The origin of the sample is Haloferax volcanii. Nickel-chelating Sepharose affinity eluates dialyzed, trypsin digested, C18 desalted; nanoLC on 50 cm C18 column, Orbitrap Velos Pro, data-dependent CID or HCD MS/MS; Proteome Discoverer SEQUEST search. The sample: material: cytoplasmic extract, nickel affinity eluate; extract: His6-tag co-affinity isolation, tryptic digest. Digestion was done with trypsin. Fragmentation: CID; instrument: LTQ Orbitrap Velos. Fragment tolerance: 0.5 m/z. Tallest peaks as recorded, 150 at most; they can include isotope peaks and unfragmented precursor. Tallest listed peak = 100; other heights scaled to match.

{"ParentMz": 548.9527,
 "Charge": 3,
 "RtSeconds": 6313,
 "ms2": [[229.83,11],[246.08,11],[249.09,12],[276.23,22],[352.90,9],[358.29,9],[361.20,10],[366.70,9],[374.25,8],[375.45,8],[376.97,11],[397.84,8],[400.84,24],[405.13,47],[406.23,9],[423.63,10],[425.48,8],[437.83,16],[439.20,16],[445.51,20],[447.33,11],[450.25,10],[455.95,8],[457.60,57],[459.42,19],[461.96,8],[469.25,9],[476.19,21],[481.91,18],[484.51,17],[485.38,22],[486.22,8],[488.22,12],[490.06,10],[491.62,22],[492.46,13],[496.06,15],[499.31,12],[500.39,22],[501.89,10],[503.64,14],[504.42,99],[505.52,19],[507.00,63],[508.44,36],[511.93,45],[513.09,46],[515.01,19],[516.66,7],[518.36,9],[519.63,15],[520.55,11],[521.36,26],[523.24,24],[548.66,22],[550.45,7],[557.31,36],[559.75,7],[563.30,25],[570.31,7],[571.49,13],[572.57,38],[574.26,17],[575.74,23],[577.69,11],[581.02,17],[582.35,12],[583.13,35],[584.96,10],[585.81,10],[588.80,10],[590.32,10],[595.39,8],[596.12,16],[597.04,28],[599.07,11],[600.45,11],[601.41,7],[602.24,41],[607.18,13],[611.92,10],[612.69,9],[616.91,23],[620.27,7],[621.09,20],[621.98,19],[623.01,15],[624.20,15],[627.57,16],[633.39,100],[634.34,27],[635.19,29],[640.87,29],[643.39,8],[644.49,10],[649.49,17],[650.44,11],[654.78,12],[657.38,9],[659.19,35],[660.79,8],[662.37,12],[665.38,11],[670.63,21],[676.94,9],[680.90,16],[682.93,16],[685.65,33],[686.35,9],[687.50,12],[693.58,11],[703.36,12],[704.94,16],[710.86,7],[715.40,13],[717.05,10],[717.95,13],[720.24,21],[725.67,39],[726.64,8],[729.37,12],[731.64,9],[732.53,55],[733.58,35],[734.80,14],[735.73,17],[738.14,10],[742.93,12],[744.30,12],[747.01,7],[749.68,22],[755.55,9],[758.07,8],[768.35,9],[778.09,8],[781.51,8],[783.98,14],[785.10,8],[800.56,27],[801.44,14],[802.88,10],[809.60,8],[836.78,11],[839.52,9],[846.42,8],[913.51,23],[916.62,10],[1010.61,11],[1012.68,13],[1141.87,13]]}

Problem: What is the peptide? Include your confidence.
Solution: SAAVEAAEALVEVETR [high]

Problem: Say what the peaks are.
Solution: 276.23 [y2]; 400.84 [b9^2]; 405.13 [y3]; 406.23 [y3 iso1]; 457.60 [b10^2]; 504.42 [y4]; 505.52 [y4 iso1]; 507.00 [b11^2]; 571.49 [b12^2]; 600.45 [b7]; 621.09 [b13^2]; 633.39 [y5]; 634.34 [y5 iso1]; 659.19 [y12^2]; 685.65 [b14^2]; 729.37 [b8]; 732.53 [y6]; 800.56 [b9]; 801.44 [b9 iso1]; 913.51 [b10]; 916.62 [y8]; 1012.68 [b11]